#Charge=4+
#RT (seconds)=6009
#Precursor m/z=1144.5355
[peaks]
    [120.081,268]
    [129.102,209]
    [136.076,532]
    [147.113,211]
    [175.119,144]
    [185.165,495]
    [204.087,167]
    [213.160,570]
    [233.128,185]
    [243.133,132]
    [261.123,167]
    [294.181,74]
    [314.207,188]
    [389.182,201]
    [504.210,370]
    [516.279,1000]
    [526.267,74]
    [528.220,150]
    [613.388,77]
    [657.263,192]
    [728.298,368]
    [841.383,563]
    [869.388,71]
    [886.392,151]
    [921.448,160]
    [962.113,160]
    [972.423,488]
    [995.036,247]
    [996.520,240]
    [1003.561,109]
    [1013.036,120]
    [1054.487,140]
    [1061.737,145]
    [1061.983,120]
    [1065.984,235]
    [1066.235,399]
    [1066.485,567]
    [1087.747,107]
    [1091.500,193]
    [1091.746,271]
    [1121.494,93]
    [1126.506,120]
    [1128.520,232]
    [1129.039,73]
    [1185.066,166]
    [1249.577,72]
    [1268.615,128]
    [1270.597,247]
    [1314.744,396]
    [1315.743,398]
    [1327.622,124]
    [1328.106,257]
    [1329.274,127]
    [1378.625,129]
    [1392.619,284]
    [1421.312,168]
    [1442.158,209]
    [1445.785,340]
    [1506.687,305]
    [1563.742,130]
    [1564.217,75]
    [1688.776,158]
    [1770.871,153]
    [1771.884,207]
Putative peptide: VITPYQDGPDISYLEVEDGDIFLKEEINMEQNHSETMFK with an M+1 precursor (85%)
Mods: none
Elemental formula: C202H305N47O70S2
Share of listed intensity explained: 41%
Species: Homo sapiens
Residues whose order the peaks leave open: V1-I2, P4-L14, G19-F22, L23-E25, E26-E30, Q31-E35, T36-M37
Ions assigned: 120.081 = immonium F, 129.102 = y1-H2O, 136.076 = immonium Y, 147.113 = y1, 185.165 = a2, 213.160 = b2, 294.181 = y2, 314.207 = b3, 389.182 = internal PYQ, 504.210 = internal PYQD, 526.267 = y4, 869.388 = y14²⁺, 1054.487 = y17²⁺, 1065.984 = y36⁴⁺, 1066.235 = y36⁴⁺ iso1, 1066.485 = y36⁴⁺ iso2, 1121.494 = y9, 1268.615 = b12-H2O, 1270.597 = y21²⁺, 1328.106 = y22²⁺, 1392.619 = y23²⁺, 1442.158 = y24²⁺, 1506.687 = y25²⁺

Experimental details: The sample analysed here came from Homo sapiens. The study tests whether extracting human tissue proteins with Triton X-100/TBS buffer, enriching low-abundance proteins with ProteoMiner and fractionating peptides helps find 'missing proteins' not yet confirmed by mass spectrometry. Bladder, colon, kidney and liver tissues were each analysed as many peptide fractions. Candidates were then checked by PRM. Recorded for this sample: material: kidney tissue; method: LC-MS/MS, Q Exactive HF. Enzymatic digestion was performed using trypsin. The data were collected using HCD fragmentation.